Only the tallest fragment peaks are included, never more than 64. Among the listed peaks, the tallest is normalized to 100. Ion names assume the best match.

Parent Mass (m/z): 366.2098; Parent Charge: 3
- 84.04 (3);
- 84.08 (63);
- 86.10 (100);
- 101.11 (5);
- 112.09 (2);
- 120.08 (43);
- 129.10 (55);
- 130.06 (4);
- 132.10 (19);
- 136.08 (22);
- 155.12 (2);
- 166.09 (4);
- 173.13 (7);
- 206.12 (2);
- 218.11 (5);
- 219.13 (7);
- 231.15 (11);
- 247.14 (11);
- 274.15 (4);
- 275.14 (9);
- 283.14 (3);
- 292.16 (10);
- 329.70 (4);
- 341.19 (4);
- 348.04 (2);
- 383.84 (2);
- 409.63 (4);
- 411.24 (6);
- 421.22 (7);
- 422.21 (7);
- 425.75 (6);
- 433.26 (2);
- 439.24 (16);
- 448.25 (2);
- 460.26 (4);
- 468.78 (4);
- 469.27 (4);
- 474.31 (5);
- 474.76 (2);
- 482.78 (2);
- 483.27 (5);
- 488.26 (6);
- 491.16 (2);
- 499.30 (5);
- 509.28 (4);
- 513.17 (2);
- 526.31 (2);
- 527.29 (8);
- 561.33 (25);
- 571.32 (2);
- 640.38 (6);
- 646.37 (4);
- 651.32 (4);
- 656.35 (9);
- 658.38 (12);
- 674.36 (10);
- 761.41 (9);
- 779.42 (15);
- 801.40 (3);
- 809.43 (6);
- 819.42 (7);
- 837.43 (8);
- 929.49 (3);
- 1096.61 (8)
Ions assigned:
132.10	y1
219.13	y2
474.31	y4
561.33	y5
658.38	y6
329.70	y6++
292.16	b2
439.24	b3
779.42	b6
483.27	b8++
640.38	y6-H2O
274.15	b2-H2O
275.14	b2-NH3
421.22	b3-H2O
422.21	b3-NH3
761.41	b6-H2O
101.11	a1
411.24	a3
1096.61	prec
341.19	int(PSR)
488.26	int(FPSR)
527.29	int(PSRVS)
84.08	imm K-NH3
86.10	imm L/I
112.09	imm R-NH3
120.08	imm F
136.08	imm Y
Call: KYFPSRVSI
Match confidence: 99%
Elemental formula: C52H81N13O13
Calculated mass: 1095.6077 Da
Precursor mass error: -0.1 ppm
Cleavages seen: 7 of 8
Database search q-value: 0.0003
Taxon: Homo sapiens
Order not fixed by the main ion series: K1-Y2

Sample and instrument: Species sampled: Homo sapiens. Recorded for this sample: extract: MHC class I immunoprecipitated peptides. Digestion protocol: none (no protease). The peptides were measured on orbitrap.